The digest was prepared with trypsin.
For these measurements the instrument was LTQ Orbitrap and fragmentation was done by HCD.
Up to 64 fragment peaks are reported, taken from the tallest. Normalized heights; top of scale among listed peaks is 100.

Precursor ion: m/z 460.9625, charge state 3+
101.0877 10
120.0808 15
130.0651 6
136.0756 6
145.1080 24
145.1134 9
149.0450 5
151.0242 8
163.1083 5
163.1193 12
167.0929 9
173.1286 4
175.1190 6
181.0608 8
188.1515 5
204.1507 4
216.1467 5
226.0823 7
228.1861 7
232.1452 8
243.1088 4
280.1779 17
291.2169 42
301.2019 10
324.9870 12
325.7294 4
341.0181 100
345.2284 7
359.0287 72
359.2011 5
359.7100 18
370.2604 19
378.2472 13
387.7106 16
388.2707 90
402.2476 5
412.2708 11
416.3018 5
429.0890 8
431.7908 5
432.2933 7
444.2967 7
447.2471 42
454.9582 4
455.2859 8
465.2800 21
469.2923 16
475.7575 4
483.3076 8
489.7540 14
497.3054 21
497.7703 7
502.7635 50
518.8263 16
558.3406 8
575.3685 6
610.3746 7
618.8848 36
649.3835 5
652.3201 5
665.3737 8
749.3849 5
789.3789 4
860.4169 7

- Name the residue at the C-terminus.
  K, that is, lysine.

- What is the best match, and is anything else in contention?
  * [iTRAQ4plex]-SIVNYK[iTRAQ4plex]PK[iTRAQ4plex]	90%

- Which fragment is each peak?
  291.2169: y1, 388.2707: y2, 412.2708: y4^2, 469.2923: y5^2, 518.8263: y6^2, 575.3685: y7^2, 232.1452: b1, 345.2284: b2, 444.2967: b3, 558.3406: b4, 497.3054: b6^2, 370.2604: y2-H2O, 204.1507: a1, 416.3018: a3, 454.9582: precursor-H2O^3, 455.2859: precursor-NH3^3, 649.3835: internal VNYK[iTRAQ4plex], 136.0756: Imm-Y

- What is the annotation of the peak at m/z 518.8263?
  The signal at m/z 518.8263 corresponds to y6^2, namely the last 6 residues (VNYKPK), charge 2+.